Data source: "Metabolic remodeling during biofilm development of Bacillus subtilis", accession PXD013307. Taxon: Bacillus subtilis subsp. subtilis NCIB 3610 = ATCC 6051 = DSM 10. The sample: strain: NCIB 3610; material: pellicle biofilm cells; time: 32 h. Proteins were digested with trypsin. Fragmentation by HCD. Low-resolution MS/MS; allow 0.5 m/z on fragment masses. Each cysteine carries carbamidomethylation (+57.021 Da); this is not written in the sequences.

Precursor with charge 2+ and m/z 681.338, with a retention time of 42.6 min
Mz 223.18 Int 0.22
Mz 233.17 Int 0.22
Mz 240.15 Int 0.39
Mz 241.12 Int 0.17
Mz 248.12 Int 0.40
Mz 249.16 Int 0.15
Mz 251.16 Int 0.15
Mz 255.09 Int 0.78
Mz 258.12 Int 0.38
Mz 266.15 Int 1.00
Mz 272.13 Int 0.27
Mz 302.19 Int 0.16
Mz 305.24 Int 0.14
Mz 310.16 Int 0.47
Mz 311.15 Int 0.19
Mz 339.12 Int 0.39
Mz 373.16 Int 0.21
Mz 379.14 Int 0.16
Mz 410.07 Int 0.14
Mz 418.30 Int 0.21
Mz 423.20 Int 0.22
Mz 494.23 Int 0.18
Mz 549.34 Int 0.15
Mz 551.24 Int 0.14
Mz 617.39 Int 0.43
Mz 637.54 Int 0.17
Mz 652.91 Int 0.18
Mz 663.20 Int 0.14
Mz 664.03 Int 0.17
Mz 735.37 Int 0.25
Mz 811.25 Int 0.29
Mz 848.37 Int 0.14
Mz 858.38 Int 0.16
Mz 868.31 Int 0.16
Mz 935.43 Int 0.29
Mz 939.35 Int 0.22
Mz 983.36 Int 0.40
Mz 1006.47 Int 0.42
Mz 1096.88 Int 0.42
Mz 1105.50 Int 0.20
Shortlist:
* GAHIDWMQLYK | very high, 99%
Mods: none
Monoisotopic mass: 1360.6598 Da
Bonds covered: 8 of 10
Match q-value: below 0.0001
Taxon: Bacillus subtilis
Observed mass: 1360.661 Da
Residues the ladder does not order: W6-M7, Y10-K11
Fragment annotation:
ion	m/z
b3-H2O	248.12
b3	266.15
y2	310.16
b4	379.14
y3	423.20
b5	494.23
y4	551.24
y9(2+)	617.39
y10(2+)	652.91
b7	811.25
y6	868.31
b8	939.35
y7	983.36